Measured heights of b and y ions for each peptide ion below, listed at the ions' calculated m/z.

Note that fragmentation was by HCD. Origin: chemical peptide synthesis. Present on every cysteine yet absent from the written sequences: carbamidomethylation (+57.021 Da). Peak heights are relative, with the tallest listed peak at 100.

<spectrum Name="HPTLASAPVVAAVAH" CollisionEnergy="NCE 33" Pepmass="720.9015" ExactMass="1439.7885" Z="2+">
<mass_to_charge>156.077 227.114 235.119 326.182 336.167 339.682 382.227 388.208 397.219 417.745 437.743 449.251 468.257 487.277 520.288 522.795 558.314 567.325 607.320 607.848 643.367 652.372 666.393 678.357 763.446 775.410 834.483 874.478 921.515 973.547 992.552 1044.584 1105.636 1115.621 1206.684 1214.689 1285.726 1303.737</mass_to_charge>
<height>63 39 100 9 2 1 1 7 7 1 7 2 7 19 3 14 4 3 1 1 1 2 1 6 8 1 2 7 4 3 3 2 2 4 4 3 3 2</height>
<assignment>"y1" "y2" "b2" "y3" "b3" "b7²⁺" "y8²⁺" "b8²⁺" "y4" "y9²⁺" "b9²⁺" "b4" "y5" "b10²⁺" "b5" "b11²⁺" "b12²⁺" "y6" "b6" "b13²⁺" "b14²⁺" "y14²⁺" "y7" "b7" "y8" "b8" "y9" "b9" "y10" "b10" "y11" "b11" "y12" "b12" "y13" "b13" "b14" "y14"</assignment>
</spectrum>

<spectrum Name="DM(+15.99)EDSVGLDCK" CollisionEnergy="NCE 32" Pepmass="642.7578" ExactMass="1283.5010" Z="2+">
<mass_to_charge>147.113 263.070 307.143 392.112 422.170 507.139 535.254 585.244 592.276 594.171 691.344 693.240 750.261 778.376 893.403 1022.446</mass_to_charge>
<height>15 70 100 20 46 12 14 2 97 6 25 2 1 39 36 45</height>
<assignment>"y1" "b2" "y2" "b3" "y3" "b4" "y4" "y10²⁺" "y5" "b5" "y6" "b6" "b7" "y7" "y8" "y9"</assignment>
</spectrum>

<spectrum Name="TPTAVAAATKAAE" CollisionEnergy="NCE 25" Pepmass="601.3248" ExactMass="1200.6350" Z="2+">
<mass_to_charge>148.060 199.108 219.098 290.135 300.155 371.193 416.232 418.230 451.751 456.761 470.261 492.280 502.275 519.277 527.798 541.298 550.801 590.314 612.335 661.352 683.372 732.389 784.420 831.457 902.494 912.515 983.552 1003.542 1054.589 1100.595</mass_to_charge>
<height>30 28 23 10 13 58 4 16 1 8 79 44 8 28 57 39 40 43 21 61 13 100 7 38 15 5 11 16 12 1</height>
<assignment>"y1" "b2" "y2" "y3" "b3" "b4" "y9²⁺" "y4" "y10²⁺" "b10²⁺" "b5" "b11²⁺" "y11²⁺" "y5" "b12²⁺" "b6" "y12²⁺" "y6" "b7" "y7" "b8" "y8" "b9" "y9" "y10" "b10" "b11" "y11" "b12" "y12"</assignment>
</spectrum>